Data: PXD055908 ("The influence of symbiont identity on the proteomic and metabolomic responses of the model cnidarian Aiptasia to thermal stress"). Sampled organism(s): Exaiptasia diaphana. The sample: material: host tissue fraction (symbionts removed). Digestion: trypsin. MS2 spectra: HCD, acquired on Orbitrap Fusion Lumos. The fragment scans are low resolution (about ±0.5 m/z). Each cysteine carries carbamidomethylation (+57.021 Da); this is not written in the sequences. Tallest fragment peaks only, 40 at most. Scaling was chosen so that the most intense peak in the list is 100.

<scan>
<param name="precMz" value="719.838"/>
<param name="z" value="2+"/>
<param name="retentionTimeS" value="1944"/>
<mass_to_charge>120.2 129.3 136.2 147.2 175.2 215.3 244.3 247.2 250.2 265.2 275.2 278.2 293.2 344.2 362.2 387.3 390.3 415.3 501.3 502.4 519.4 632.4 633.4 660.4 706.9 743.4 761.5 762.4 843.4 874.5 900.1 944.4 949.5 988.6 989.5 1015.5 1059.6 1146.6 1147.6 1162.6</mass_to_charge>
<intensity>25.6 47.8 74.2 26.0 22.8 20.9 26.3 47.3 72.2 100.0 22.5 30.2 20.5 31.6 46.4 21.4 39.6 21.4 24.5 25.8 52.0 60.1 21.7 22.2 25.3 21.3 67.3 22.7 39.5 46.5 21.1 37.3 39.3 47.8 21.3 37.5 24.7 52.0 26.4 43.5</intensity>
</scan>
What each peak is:
y1	147.2
y3	390.3
y4	519.4
y5	632.4
y6	761.5
y7	874.5
y8	988.6
y9	1059.6
y10	1146.6
b2	293.2
y4-H2O	501.3
y4-NH3	502.4
y6-H2O	743.4
b2-H2O	275.2
b3-H2O	362.2
b6-H2O	660.4
a2	265.2
imm. Y	136.2
y5+i	633.4
y6+i	762.4
y8+i	989.5
y10+i	1147.6
Peptide call: EYSANLEIENEK - very strong
Modified residues: none; Elemental formula: C61H95N15O25; Theoretical neutral mass: 1437.6624 Da; Explained intensity: 59%; Backbone bonds with an ion: 9 of 11; Source protein: Uncharacterized protein (A0A913XQA7); Location: 1585-1596; Taxon: Exaiptasia diaphana; Order taken from the database: E1-Y2, N10-E11